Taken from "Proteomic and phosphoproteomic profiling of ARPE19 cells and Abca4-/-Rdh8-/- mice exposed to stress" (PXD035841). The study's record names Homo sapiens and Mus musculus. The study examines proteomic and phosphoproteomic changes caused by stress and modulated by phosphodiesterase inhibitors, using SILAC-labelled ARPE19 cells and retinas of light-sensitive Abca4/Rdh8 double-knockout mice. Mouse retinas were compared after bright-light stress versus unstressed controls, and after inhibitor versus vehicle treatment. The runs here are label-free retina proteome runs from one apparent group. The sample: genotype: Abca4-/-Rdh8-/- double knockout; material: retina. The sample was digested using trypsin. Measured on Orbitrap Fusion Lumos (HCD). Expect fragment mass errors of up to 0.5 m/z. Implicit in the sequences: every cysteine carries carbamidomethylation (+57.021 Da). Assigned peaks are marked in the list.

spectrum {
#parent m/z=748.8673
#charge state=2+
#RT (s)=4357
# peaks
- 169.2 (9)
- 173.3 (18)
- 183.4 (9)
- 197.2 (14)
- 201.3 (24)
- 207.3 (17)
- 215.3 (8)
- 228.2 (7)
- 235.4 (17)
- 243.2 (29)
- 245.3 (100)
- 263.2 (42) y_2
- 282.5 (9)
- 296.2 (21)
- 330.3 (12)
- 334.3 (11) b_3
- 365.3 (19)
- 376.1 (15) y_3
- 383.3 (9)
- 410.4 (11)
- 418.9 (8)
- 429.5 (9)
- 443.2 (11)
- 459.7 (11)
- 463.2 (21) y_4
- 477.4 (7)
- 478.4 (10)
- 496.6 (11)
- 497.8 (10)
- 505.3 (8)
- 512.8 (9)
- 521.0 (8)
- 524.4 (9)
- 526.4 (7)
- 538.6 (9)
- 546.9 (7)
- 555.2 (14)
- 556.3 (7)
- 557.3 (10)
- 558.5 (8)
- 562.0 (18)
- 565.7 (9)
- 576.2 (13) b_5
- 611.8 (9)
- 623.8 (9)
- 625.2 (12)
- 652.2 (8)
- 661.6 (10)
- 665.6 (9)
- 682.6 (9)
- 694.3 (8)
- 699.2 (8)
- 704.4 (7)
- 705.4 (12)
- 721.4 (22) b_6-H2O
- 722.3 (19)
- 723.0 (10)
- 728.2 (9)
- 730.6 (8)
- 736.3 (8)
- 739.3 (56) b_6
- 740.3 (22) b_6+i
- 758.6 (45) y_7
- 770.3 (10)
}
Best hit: SFVQNYPVVSIED
Probability: 0.99
Monoisotopic mass: 1495.7195 Da
Intensity explained: 26%
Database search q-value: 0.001
From protein: Alpha-enolase (Eno1, P17182)
Organism: Mus musculus
Cleavage: one end was not made by the enzyme